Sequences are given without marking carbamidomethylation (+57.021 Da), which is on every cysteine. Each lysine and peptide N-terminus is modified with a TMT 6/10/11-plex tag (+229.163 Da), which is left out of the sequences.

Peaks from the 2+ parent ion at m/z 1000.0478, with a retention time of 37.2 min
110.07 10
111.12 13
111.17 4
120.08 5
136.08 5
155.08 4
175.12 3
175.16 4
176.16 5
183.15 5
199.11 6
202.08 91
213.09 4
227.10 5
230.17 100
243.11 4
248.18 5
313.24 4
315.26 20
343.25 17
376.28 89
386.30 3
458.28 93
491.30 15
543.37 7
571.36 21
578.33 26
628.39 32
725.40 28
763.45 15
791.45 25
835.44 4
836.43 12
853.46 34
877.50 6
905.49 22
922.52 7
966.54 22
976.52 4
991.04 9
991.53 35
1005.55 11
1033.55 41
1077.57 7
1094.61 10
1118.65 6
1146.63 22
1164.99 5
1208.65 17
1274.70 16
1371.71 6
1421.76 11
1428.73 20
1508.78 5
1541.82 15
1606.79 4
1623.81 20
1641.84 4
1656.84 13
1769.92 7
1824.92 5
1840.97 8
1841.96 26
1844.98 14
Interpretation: LDLGYNQIQFSDK
Confidence: 99%
Other possibilities: nothing close
Modified residues: only the fixed ones
Monoisotopic mass: 1998.0828 Da
Matched intensity: 78%
Backbone bonds with an ion: 12 of 12
Measured neutral mass: 1998.081 Da
Residues the ladder does not order: none
Assigned peaks:
| m/z | ion |
|---|---|
| 376.28 | y1 |
| 491.30 | y2 |
| 578.33 | y3 |
| 725.40 | y4 |
| 853.46 | y5 |
| 966.54 | y6 |
| 1094.61 | y7 |
| 1208.65 | y8 |
| 1371.71 | y9 |
| 1428.73 | y10 |
| 1541.82 | y11 |
| 1656.84 | y12 |
| 343.25 | b1 |
| 458.28 | b2 |
| 571.36 | b3 |
| 628.39 | b4 |
| 791.45 | b5 |
| 905.49 | b6 |
| 1033.55 | b7 |
| 1146.63 | b8 |
| 1274.70 | b9 |
| 1421.76 | b10 |
| 1623.81 | b12 |
| 835.44 | y5-H2O |
| 836.43 | y5-NH3 |
| 1077.57 | y7-NH3 |
| 1606.79 | b12-NH3 |
| 315.26 | a1 |
| 543.37 | a3 |
| 763.45 | a5 |
| 877.50 | a6 |
| 1005.55 | a7 |
| 1118.65 | a8 |
| 991.04 | parent-H2O^2 |
| 991.53 | parent-NH3^2 |
| 243.11 | internal NQ |
| 120.08 | Imm-F |
| 136.08 | Imm-Y |
| 230.17 | intact tag |

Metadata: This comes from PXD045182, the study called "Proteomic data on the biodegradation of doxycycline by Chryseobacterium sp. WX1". The specimen is from Chryseobacterium sp. P567. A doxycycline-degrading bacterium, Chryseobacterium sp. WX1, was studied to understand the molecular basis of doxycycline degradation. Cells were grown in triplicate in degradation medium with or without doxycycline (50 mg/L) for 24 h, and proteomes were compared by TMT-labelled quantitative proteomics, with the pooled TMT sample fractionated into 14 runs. Conditions of this sample: strain: WX1; material: cells; time: 24 h; medium: doxycycline degradation medium. Proteolysis: trypsin. How were the spectra acquired? On Orbitrap Exploris 480, using HCD.